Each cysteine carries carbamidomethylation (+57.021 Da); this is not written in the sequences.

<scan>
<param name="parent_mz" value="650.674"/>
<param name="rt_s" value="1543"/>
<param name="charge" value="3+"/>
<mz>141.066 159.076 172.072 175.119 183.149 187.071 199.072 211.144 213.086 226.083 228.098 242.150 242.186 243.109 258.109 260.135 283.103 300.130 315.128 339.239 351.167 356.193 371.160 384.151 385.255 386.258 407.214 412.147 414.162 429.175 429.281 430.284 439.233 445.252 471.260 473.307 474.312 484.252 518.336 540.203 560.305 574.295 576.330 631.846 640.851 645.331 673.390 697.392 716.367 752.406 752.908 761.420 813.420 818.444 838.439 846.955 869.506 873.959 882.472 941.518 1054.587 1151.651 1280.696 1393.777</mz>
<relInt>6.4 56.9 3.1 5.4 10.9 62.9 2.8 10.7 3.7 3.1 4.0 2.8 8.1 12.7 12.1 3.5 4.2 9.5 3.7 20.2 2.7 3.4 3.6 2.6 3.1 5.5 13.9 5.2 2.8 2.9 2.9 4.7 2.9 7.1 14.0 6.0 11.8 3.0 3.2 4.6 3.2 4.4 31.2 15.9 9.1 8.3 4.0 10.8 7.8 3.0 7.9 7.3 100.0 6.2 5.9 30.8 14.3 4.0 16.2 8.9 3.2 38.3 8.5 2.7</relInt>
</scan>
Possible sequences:
- DAAGNQLEPLKPAAEQAAR | 0.99
Mods: none
Monoisotopic mass: 1948.9967 Da
Cleavages seen: 14 of 18
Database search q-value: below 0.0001
Protein match: Uncharacterized protein (CCNA_00909, A0A0H3C5W3)
Position in protein: 12-30
Taxon: Caulobacter vibrioides
Neutral mass: 1949.000 Da
Order taken from the database: D1-A2, P9-L10, Q16-A18
Ions assigned:
a2 159.076
int. GN 172.072
y1 175.119
int. PL-CO 183.149
b2 187.071
int. PL 211.144
int. QL 242.150
int. LK 242.186
int. NQ 243.109
b3 258.109
int. GNQ 300.130
b4 315.128
int. PLK 339.239
int. NQL 356.193
y8^2 407.214
b5-NH3 412.147
b5 429.175
y4 445.252
y9^2 471.260
b6-NH3 540.203
y5 574.295
y11^2 576.330
y12-H2O^2 631.846
y12^2 640.851
y6 645.331
y13^2 697.392
y7 716.367
y14-NH3^2 752.908
y14^2 761.420
y8 813.420
y15^2 818.444
y16-NH3^2 838.439
y16^2 846.955
y17-NH3^2 873.959
y17^2 882.472
y9 941.518
y11 1151.651
y12 1280.696
y13 1393.777

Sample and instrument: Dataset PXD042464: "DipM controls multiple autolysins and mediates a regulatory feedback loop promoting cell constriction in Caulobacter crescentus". Biological source: Caulobacter vibrioides. Sample details: strain: NA1000 derivative; material: cells; extract: anti-FLAG co-immunoprecipitation after formaldehyde crosslinking. Digestion: trypsin. Which instrument and fragmentation? Q Exactive Plus and HCD.